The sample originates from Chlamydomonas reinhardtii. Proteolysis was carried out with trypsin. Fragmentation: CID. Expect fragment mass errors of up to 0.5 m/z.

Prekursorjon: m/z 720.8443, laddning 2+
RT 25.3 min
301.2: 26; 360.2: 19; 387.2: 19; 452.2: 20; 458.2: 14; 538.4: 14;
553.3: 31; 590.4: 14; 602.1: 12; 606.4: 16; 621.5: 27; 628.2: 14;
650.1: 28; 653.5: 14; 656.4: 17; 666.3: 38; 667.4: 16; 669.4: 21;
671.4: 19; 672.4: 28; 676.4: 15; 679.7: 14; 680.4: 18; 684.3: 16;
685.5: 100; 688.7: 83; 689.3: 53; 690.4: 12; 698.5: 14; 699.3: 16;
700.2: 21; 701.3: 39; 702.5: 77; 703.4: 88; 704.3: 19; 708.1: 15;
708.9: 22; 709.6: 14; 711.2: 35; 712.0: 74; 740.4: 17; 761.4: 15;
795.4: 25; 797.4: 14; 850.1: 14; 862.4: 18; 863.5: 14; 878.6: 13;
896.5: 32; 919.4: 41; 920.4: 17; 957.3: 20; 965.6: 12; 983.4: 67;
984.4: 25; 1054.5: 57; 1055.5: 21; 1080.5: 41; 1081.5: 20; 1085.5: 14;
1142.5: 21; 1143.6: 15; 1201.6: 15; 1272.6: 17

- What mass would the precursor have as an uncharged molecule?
  Multiplying (m/z − 1.00728) by 2 gives a neutral mass of 1439.674 Da.

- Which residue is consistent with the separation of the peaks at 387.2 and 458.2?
  Observed 71.0, residue mass 71.0, matched to alanine (A).

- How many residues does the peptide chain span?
  It has 13 residues.

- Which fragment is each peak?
  452.2	y3 +YNR
553.3	y4 +T
666.3	y5 +L
795.4	y6 +E
896.5	y7 +T
983.4	y8 +S
1054.5	y9 +A
1201.6	y10 +M[+15.9949]
1272.6	y11 +A
685.5	y12 2+ +P
387.2	b4
458.2	b5 +A
712.0	p-H2O 2+
667.4	y5 M+1
984.4	y8 M+1
1055.5	y9 M+1

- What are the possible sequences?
  APAM[+15.9949]ASTELTYNR
How sure: 0.99

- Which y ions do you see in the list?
  y3, y4, y5, y6, y7, y8, y9, y10, y11 and y12.

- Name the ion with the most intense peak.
  The signal at m/z 685.5 is annotated y12 2+: the last 12 residues (PAMASTELTYNR), charge 2+.

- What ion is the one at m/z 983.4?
  Identity of m/z 983.4: y8 - the last 8 residues (STELTYNR), charge 1+.

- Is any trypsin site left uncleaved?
  Zero.